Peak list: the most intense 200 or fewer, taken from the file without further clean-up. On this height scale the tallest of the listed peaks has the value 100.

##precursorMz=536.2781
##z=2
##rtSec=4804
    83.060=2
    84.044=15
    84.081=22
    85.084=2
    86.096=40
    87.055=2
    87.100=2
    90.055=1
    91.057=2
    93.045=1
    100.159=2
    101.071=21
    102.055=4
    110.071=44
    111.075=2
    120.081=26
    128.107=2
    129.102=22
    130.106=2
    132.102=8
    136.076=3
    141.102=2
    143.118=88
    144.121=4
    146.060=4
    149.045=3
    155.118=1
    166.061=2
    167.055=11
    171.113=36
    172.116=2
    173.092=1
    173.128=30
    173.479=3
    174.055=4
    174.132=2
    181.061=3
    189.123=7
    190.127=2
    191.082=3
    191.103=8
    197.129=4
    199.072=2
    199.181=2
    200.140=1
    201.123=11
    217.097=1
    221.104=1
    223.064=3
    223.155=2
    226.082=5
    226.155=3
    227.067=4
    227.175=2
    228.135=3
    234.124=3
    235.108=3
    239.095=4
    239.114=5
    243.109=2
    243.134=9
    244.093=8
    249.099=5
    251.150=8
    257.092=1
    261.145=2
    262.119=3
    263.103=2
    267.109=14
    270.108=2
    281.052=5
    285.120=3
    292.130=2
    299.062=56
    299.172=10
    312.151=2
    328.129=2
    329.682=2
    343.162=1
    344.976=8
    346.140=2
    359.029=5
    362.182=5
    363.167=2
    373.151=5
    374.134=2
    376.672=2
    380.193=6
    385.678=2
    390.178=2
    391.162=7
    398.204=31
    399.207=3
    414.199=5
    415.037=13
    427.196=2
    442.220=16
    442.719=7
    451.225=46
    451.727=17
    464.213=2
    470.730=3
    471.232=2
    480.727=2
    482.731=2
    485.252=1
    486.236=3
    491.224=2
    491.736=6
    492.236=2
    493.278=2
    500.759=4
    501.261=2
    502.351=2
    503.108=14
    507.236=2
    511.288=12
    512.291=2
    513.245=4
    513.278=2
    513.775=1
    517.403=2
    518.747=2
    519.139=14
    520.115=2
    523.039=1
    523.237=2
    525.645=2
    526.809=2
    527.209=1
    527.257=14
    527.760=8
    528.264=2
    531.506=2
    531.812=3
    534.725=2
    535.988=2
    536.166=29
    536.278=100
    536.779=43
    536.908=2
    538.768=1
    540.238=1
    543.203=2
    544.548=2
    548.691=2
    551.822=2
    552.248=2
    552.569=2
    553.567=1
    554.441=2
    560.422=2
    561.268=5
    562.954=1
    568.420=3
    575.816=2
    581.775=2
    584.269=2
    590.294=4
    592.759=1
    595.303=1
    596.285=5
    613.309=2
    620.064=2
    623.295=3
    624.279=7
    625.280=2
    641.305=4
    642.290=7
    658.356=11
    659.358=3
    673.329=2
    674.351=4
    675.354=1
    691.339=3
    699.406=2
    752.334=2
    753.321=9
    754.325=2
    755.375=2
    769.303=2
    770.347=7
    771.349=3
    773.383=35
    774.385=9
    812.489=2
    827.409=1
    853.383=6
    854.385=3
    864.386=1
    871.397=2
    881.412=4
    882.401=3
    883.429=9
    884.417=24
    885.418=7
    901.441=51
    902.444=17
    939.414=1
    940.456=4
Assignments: y1+ 132.102, y2+ 261.145, y3+ 398.204, y4+ 511.288, y5+ 658.356, y5++ 329.682, y6+ 773.383, y7+ 901.441, y7++ 451.225, y8++ 500.759, b2+ 171.113, b3+ 299.172, b4+ 414.199, b5+ 561.268, b6+ 674.351, b8+ 940.456, b8++ 470.730, y2-H2O+ 243.134, y3-H2O+ 380.193, y4-H2O+ 493.278, y6-H2O+ 755.375, y7-H2O+ 883.429, y7-NH3+ 884.417, y7-H2O++ 442.220, a2+ 143.118, precursor++ 536.278, internal-VQ-CO 200.140, internal-LH-CO 223.155, internal-VQ 228.135, internal-DF-CO 235.108, internal-HE-CO 239.114, internal-QD 244.093, internal-HE-H2O 249.099, internal-LH 251.150, internal-DF 263.103, internal-HE 267.109, internal-VQD 343.162, internal-QDF 391.162, internal-DFLH 513.245, immonium E-H2O 84.044, immonium L/I 86.096, immonium Q 101.071, immonium E 102.055, immonium H 110.071, immonium F 120.081, immonium L/I 13C 87.100, immonium H 13C 111.075, a2+ 13C 144.121, b2+ 13C 172.116, y3+ 13C 399.207, y7-H2O++ 13C 442.719, y7++ 13C 451.727, b8++ 13C 471.232, y8++ 13C 501.261, y4+ 13C 512.291, precursor++ 13C 536.779, y5+ 13C 659.358, b6+ 13C 675.354, y6+ 13C 774.385, y7-NH3+ 13C 885.418, y7+ 13C 902.444
Shortlist:
1) AVQDFLHEI	firm, 99%
Modifications: none | Formula: C49H74N12O15 | Error: +1.9 ppm | Intensity explained: 60% | Cleavages seen: 8 of 8 | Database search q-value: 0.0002 | Neutral mass: 1070.542 Da

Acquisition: The sample was prepared from Homo sapiens. Recorded for this sample: run type: fraction series; strain: SK-N-MC expressing HLA-A*02:01; material: cells; health: Ewing sarcoma; treatment: interferon gamma; dose: 100 IU/mL; time: 24 h; extract: HLA class I peptides (bb7.2 immunoprecipitation); fraction: 5. No digest: the peptides were measured without adding a protease. Note that the data were acquired on Orbitrap Fusion with HCD fragmentation.